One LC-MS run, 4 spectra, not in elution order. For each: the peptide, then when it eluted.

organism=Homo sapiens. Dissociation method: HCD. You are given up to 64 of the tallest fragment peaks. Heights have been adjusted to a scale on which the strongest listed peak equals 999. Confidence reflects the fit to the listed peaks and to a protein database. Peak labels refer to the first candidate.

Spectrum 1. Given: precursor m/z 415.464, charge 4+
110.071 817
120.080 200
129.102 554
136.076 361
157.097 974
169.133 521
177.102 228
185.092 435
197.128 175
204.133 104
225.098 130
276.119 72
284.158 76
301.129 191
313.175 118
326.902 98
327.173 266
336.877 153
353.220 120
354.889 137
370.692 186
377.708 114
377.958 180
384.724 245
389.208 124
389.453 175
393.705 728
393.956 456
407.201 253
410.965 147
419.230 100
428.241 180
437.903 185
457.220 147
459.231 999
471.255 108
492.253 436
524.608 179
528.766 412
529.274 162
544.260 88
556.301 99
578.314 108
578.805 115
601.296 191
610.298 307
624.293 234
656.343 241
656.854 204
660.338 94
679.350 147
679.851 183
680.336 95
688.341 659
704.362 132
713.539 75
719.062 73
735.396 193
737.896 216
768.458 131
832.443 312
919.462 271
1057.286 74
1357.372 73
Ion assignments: 459.231 [y12^3+], 157.097 [a2], 110.071 [immonium H], 393.705 [y14^4+], 688.341 [y12^2+], 129.102 [y1-H2O], 169.133 [internal-PV-CO], 393.956 [y14^4+ isotope], 492.253 [y13^3+], 185.092 [b2], 528.766 [y9^2+], 136.076 [immonium Y], 832.443 [y7], 610.298 [y10^2+], 919.462 [y8], 407.201 [y10^3+], 656.343 [y12-CH4SO^2+], 601.296 [y10-H2O^2+], 301.129 [internal-YH], 370.692 [b7^2+], 524.608 [y14^3+], 197.128 [internal-PV], 457.220 [internal-GVYH], 410.965 [precursor-H2O^4+], 225.098 [internal-HS], 353.220 [internal-PVGV], 419.230 [internal-VGVY], 284.158 [b3]
Top candidate: SPVGVYHSPADRVM[Oxidation]K
Probability: 99%
RT (min): 21.3

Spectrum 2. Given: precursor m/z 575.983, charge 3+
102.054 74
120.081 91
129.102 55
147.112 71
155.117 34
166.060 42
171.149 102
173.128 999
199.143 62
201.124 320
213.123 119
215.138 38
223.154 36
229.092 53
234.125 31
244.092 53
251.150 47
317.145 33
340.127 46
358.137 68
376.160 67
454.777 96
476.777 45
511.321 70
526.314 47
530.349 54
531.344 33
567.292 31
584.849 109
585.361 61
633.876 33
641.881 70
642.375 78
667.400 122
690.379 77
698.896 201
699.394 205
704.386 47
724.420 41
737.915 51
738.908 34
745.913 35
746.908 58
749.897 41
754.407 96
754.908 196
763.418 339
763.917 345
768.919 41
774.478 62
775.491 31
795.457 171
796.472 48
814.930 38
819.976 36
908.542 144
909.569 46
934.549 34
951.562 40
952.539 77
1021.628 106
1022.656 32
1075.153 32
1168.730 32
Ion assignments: 173.128 [a2], 763.917 [y12^2+ isotope], 763.418 [y12^2+], 201.124 [b2], 699.394 [y11^2+ isotope], 698.896 [y11^2+], 754.908 [y12-NH3^2+], 795.457 [y6], 908.542 [y7], 667.400 [y5], 584.849 [y9^2+], 1021.628 [y8], 754.407 [y12-H2O^2+], 454.777 [y7^2+], 120.081 [immonium F], 690.379 [y11-NH3^2+], 102.054 [immonium E], 147.112 [y1], 641.881 [y10^2+], 511.321 [y8^2+], 358.137 [internal-ENN], 376.160 [internal-NNF], 129.102 [y1-H2O], 530.349 [y4], 244.092 [internal-EN], 229.092 [internal-NN], 340.127 [internal-ENN-H2O]
Top candidate: SLENNFLLQHNIRK
Probability: 99%
RT (min): 33.4

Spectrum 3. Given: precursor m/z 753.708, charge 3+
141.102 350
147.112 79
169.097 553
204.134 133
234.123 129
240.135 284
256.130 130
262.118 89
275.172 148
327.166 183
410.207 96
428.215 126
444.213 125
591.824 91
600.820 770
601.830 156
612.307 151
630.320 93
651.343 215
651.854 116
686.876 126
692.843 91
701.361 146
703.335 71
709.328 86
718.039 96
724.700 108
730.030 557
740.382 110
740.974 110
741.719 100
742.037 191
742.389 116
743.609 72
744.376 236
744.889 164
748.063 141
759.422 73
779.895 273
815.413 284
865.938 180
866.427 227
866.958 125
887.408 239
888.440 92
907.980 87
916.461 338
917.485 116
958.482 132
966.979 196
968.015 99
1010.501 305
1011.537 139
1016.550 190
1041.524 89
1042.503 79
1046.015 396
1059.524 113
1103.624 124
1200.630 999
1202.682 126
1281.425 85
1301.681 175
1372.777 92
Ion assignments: 1200.630 [y13], 600.820 [y13^2+], 730.030 [y24^3+], 169.097 [b2], 1046.015 [y23^2+], 141.102 [a2], 916.461 [y20^2+], 1010.501 [y22^2+], 240.135 [b3], 815.413 [y18^2+], 779.895 [y17^2+], 887.408 [b10], 744.376 [y16^2+], 651.343 [y14^2+], 966.979 [y21^2+], 1016.550 [y11], 327.166 [b4], 865.938 [y19^2+], 1301.681 [y14], 275.172 [y3], 204.134 [y2], 958.482 [y21-NH3^2+], 256.130 [internal-PAS], 428.215 [b5], 444.213 [y5-NH3], 742.389 [y8-NH3], 410.207 [b5-H2O], 147.112 [y1]
Top candidate: APASTTTAADATPSGSLARAGEAGK
Probability: 99%
RT (min): 25.0

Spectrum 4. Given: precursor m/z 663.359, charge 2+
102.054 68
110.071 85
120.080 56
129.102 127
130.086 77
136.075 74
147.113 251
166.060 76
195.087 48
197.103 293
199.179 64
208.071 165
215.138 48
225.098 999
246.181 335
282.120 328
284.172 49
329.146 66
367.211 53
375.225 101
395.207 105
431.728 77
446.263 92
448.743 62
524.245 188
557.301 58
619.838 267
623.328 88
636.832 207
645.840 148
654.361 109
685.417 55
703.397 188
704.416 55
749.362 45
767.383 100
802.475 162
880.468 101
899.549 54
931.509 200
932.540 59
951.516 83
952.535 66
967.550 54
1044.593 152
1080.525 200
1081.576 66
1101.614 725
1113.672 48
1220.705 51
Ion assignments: 225.098 [b2], 1101.614 [y11], 246.181 [y2], 282.120 [b3], 197.103 [a2], 619.838 [y12^2+], 147.113 [y1], 931.509 [y9], 1080.525 [b11], 703.397 [y7], 524.245 [b5], 802.475 [y8], 1044.593 [y10], 129.102 [y1-H2O], 654.361 [precursor-H2O^2+], 395.207 [b4], 375.225 [y3], 446.263 [y4], 110.071 [immonium H], 130.086 [y1-NH3], 431.728 [b9-H2O^2+], 102.054 [immonium E], 367.211 [a4], 195.087 [internal-HG], 749.362 [b8-H2O]
Top candidate: SHGLEVGSLAEVK
Probability: 99%
RT (min): 33.6